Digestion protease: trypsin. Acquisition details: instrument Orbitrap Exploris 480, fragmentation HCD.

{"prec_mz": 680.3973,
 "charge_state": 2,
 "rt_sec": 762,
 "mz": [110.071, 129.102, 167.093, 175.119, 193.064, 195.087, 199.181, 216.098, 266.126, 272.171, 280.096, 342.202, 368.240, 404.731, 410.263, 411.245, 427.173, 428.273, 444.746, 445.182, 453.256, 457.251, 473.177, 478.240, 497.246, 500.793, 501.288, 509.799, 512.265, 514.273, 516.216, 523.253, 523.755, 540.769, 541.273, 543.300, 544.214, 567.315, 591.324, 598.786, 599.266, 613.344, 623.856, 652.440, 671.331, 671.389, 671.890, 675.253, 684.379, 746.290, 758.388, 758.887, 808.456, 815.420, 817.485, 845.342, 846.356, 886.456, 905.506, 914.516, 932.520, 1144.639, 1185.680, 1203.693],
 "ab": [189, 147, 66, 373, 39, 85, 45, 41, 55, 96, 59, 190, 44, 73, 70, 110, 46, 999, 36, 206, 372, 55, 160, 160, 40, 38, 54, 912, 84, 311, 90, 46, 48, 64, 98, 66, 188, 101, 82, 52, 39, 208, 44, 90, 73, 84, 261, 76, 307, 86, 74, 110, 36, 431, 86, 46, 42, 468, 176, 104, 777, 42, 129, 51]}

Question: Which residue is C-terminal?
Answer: It is arginine (R).

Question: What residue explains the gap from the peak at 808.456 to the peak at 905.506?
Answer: The residue matching the gap of 97.050 is proline (P), residue mass 97.053.

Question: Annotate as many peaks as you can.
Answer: y1 +R at 175.119, y3 +PR at 428.273, y4 +D at 543.300, y5 +K at 671.389, y6 +H at 808.456, y6(2+) at 404.731, y7 +P at 905.506, y7(2+) at 453.256, y8(2+) +L at 509.799, y9(2+) +D at 567.315, y10(2+) +L at 623.856, b3 +ILD at 342.202, b8 at 932.520, b10 +PR at 1185.680, y3-18 at 410.263, y3-17 at 411.245, y7-17(2+) at 444.746, y8-18(2+) at 500.793, y8-17(2+) at 501.288, b8-18 at 914.516, a2 at 199.181, prec-17(2+) at 671.890, int. PHKD at 478.240, immonium H at 110.071

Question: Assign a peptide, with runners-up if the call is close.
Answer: ILDLPHKDPRR
Certainty: confident, 99%
Probable second peptide in the scan: YDGHAMAVGPNAR/2 at m/z 679.82, with y4 at 457.251, b4 at 473.177, y5 at 514.273, b5 at 544.214, y6 at 613.344, b6 at 675.253, y7 at 684.379, b7 at 746.290, y8 at 815.420, y9 at 886.456